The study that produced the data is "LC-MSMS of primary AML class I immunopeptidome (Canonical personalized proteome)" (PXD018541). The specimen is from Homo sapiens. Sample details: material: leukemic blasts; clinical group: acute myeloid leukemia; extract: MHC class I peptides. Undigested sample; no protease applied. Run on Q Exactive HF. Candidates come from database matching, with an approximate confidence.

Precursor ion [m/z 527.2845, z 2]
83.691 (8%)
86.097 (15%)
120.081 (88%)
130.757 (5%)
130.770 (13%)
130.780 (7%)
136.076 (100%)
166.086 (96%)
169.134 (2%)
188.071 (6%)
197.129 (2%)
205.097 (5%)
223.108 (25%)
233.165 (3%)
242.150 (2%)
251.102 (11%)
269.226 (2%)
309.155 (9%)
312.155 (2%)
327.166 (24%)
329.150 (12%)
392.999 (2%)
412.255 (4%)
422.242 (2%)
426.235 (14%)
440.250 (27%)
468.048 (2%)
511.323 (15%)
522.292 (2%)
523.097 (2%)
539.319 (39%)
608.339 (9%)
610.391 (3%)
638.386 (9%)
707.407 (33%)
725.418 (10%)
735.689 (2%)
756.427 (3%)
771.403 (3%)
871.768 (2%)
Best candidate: VPTQLVSYF, probability 0.99
Modified residues: none | Molecular formula: C51H76N10O14 | Bond coverage: 6 of 8 | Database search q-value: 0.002 | Species: Homo sapiens | Precursor neutral mass: 1052.554 Da | Order not shown by the fragments: V1-P2, T3-Q4
Ions assigned: 166.09: y1; 329.15: y2; 197.13: b2; 426.24: b4; 539.32: b5; 638.39: b6; 725.42: b7; 522.29: b5-NH3; 707.41: b7-H2O; 169.13: a2; 511.32: a5; 610.39: a6; 223.11: int(SY-CO); 242.15: int(QL); 251.10: int(SY); 309.16: int(PTQ-H2O); 327.17: int(PTQ); 440.25: int(PTQL); 86.10: imm. L/I; 120.08: imm. F; 136.08: imm. Y